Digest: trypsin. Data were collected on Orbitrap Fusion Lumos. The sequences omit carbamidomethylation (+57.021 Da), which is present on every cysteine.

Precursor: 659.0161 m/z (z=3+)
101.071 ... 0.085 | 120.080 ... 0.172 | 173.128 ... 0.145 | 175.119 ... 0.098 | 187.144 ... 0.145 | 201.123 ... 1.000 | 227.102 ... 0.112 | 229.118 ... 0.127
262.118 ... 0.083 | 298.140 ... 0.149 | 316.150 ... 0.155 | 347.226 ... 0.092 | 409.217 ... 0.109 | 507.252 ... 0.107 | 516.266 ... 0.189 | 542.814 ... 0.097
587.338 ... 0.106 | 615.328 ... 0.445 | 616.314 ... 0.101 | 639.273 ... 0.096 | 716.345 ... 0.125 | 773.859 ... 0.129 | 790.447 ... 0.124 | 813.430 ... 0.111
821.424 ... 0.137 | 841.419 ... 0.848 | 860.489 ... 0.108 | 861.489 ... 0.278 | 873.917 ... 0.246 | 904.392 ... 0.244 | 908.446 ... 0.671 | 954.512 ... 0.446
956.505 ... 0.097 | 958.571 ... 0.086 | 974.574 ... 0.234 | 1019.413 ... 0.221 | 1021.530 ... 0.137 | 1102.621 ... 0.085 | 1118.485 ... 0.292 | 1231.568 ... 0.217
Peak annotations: 347.226 = y3 +SLK, 507.252 = y4 +C, 821.424 = y7 +SNL, 908.446 = y8 +S, 1021.530 = y9 +L, 516.266 = b4, 615.328 = b5 +V, 841.419 = b7 +PE, 954.512 = b8 +L, 813.430 = a7
Call: RIDMVPELLSSNLCSLK
How sure: secure, 99%
Mods: only the fixed ones; Calculated mass: 1974.0278 Da; Bonds covered: 8 of 16; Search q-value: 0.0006; Measured neutral mass: 1974.026 Da; Residues whose order the peaks leave open: R1-M4, P6-E7, S11-L13, S15-K17